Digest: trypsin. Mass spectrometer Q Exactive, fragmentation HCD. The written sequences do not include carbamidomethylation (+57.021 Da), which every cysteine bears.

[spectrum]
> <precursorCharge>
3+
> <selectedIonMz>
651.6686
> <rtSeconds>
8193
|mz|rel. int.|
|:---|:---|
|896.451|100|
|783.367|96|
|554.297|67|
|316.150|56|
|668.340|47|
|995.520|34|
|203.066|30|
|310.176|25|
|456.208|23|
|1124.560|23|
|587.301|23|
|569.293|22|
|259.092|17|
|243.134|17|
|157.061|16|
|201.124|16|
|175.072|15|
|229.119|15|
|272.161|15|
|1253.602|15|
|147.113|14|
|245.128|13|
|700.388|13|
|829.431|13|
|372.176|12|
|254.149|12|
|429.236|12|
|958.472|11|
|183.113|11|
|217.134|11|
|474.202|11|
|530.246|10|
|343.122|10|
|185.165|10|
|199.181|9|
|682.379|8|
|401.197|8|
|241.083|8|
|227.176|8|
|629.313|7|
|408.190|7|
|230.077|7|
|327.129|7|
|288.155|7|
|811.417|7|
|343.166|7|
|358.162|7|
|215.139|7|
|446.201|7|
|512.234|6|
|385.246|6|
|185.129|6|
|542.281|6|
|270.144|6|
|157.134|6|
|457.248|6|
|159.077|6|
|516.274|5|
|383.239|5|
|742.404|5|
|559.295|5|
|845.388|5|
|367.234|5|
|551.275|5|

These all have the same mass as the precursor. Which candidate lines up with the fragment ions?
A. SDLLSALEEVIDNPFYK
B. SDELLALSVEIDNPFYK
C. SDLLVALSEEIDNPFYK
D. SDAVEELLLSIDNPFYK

SDLLSALEEVIDNPFYK, candidate A. Matched b and y ions by option: 17 for A, 12 for B, 10 for C and 8 for D.

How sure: 99%
Peak assignments: y1 at 147.11, internal AL-CO at 157.13, internal SA at 159.08, a2 at 175.07, internal LS-H2O at 183.11, internal AL at 185.13, internal LL-CO at 199.18, internal LS at 201.12, b2 at 203.07, internal LE-CO at 215.14, internal PF-CO at 217.13, internal LL at 227.18, internal DL at 229.12, internal DN at 230.08, internal EE-H2O at 241.08, internal LE at 243.13, internal PF at 245.13, internal LSA-H2O at 254.15, internal EE at 259.09, internal LSA at 272.16, a3 at 288.16, y2 at 310.18, b3 at 316.15, internal DNP at 327.13, internal EEV at 358.16, internal LEE at 372.18, internal LLSA at 385.25, internal PFY at 408.19, b4 at 429.24, y3 at 457.25, internal DNPF at 474.20, y4 at 554.30, b6-H2O at 569.29, b6 at 587.30, y5 at 668.34, b7-H2O at 682.38, b7 at 700.39, y6 at 783.37, b8-H2O at 811.42, b8 at 829.43, y7 at 896.45, b9 at 958.47, y8 at 995.52, y9 at 1124.56, y10 at 1253.60